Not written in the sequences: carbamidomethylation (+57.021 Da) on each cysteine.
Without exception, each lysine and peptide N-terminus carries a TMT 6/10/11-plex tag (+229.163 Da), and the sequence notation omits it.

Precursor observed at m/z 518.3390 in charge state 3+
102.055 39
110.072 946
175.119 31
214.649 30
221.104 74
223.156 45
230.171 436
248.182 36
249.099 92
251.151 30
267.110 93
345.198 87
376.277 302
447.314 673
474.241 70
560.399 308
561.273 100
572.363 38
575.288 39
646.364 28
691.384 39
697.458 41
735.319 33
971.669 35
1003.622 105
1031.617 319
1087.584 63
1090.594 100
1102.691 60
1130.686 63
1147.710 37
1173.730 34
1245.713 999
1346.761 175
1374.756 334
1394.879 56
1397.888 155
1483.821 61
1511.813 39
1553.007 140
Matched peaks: whole tag at 230.171, y1+ at 376.277, y2+ at 447.314, parent+ at 1553.007
Best hit: YGKVLSAK
Probability correct: 0.85
Chemical formula: C64[13C]12H128N13[15N]3O17; Matched intensity: 24%; Cleavages seen: 2 of 7; Source protein: SAFB-like transcription modulator (SLTM, Q9NWH9); Residues: 407-414; Order not shown by the fragments: Y1-S6

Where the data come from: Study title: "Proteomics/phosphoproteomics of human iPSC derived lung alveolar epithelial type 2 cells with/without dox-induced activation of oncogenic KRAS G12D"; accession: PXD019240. The sample was prepared from Homo sapiens. Experimental condition: strain: iPSC line with NKX2-1 GFP and SFTPC tdTomato reporters; material: iPSC-derived alveolar epithelial type 2 cells; genotype: doxycycline-inducible KRAS G12D in AAVS1; extract: whole proteome; tmt mix: doxycycline vs vehicle. The proteins had been digested by trypsin. Instrument used: Q Exactive HF-X. The peak lists were processed by MaxQuant, which moves fragments of known charge to their 1+ m/z.